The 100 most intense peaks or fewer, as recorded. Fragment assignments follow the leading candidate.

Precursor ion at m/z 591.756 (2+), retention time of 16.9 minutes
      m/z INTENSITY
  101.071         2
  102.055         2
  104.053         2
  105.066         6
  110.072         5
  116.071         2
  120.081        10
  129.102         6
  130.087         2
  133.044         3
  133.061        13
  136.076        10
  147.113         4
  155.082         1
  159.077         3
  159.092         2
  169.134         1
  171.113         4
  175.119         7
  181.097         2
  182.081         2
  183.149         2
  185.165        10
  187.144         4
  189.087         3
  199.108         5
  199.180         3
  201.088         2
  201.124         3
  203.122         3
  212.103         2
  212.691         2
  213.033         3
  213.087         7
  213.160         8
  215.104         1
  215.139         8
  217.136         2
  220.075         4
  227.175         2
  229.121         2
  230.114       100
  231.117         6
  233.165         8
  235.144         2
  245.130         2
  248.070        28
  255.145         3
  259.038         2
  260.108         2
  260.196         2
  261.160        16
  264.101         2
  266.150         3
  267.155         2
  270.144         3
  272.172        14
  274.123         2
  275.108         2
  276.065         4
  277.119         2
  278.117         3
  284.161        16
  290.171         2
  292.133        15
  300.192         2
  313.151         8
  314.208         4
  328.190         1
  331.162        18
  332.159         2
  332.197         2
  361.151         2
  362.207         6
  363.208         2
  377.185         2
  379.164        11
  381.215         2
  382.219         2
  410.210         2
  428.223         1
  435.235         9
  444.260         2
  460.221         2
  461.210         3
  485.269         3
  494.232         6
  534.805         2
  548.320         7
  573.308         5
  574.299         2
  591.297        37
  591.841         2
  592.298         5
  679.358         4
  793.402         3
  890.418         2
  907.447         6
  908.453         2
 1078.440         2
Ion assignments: 175.119: y1 +R, 272.172: y2 +P, 435.235: y3 +Y, 548.320: y4 +L, 679.358: y5 +M, 793.402: y6 +N, 907.447: y7 +N, 276.065: b2 +DC[Carbamidomethyl], 255.145: y2-NH3, 266.150: y4-NH3^2, 890.418: y7-NH3, 248.070: a2, 104.053: immonium M, 133.044: immonium C(cam), 136.076: immonium Y, 908.453: y7+i
Assignment: DC[Carbamidomethyl]NNMLYPR
P(correct): 99%
Modified residues: carbamidomethylation on C2 | Elemental formula: C48H75N15O16S2 | Theoretical neutral mass: 1181.4958 Da | Backbone bonds with an ion: 7 of 8

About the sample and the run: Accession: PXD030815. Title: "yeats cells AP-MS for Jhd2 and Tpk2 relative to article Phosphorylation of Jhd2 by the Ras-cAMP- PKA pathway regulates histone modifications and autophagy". This sample is of Saccharomyces cerevisiae origin. Experimental condition: material: affinity-purified protein complexes from cell lysate; medium: YPD rich medium; time: grown to OD600 1.0; extract: anti-FLAG or IgG bead affinity purification, on-bead trypsin digest. For digestion, trypsin was used. MS/MS on Q Exactive HF, fragmentation by HCD.